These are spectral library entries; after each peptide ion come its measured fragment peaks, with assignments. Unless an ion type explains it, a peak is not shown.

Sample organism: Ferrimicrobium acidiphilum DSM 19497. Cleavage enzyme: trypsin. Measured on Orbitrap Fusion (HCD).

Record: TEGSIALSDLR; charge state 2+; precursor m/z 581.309
203.103   285 "a2", 231.098   315 "b2", 288.119   114 "b3", 288.204   210 "y2", 357.140   80 "b4-H2O", 375.150   129 "b4", 490.265   187 "y4", 541.263   84 "b6-H2O",
572.306   81 "prec-H2O^2", 603.347   292 "y5", 674.387   552 "y6", 787.467   327 "y7", 931.524   999 "y9", 1060.559   70 "y10"
How sure: 0.99

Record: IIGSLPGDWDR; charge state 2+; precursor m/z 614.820
175.118   52 "y1", 199.179   361 "a2", 227.175   120 "b2", 240.133   66 "IGS-H2O internal", 258.145   53 "IGS internal", 284.196   31 "b3", 343.234   48 "a4", 353.218   105 "b4-H2O",
371.228   114 "b4", 373.168   80 "y6^2", 476.224   108 "y3", 728.298   41 "y6-NH3", 745.327   819 "y6", 858.407   116 "y7", 945.443   87 "y8", 1002.464   999 "y9",
1115.540   71 "y10"
How sure: 0.99

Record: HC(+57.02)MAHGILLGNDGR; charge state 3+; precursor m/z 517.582
175.118   29 "y1", 232.141   255 "y2", 319.121   338 "b5^2", 347.632   999 "b6^2", 404.174   659 "b7^2", 460.717   451 "b8^2", 500.173   99 "b4", 631.318   688 "y6",
637.234   58 "b5", 694.256   210 "b6", 698.824   43 "y13-NH3^2", 707.344   138 "y13^2", 707.841   148 "y13^2 iso1", 744.403   760 "y7", 807.342   52 "b7", 857.482   85 "y8",
914.511   235 "y9"
How sure: 0.99